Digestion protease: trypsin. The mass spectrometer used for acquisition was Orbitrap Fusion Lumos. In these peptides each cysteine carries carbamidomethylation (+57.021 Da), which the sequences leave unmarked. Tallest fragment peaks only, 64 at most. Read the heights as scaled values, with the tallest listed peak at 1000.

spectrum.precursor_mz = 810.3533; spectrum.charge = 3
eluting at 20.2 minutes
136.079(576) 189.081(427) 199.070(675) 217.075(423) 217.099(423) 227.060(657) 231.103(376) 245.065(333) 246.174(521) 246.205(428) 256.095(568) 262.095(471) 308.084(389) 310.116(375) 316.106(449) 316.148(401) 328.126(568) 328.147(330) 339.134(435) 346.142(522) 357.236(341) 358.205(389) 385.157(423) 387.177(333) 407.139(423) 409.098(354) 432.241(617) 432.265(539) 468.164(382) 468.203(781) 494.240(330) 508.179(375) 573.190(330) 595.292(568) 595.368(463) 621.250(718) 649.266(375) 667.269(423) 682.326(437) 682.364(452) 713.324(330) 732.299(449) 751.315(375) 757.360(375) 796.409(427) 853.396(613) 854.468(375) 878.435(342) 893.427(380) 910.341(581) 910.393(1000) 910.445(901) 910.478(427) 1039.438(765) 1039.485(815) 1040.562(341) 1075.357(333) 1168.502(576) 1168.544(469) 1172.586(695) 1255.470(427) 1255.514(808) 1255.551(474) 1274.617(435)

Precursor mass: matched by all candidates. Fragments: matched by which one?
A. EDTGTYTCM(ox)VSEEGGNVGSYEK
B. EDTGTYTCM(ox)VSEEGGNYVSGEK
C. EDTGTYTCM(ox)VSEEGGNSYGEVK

The answer is C.

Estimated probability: 99%
Peak labels: y2 at 246.174, y4 at 432.241, y5 at 595.292, y6 at 682.326, y7 at 796.409, y8 at 853.396, y9 at 910.445, y10 at 1039.485, y11 at 1168.502, y12 at 1255.551, y14++ at 751.315, b2 at 245.065, b6 at 667.269, b9 at 1075.357, y3-NH3 at 358.205, y9-NH3 at 893.427, b2-H2O at 227.060, b3-H2O at 328.126, b6-H2O at 649.266, b8-H2O at 910.341, a2 at 217.075, internal EEG at 316.106, internal VSE at 316.148, internal CM(ox)V at 407.139, internal TCM(ox)V at 508.179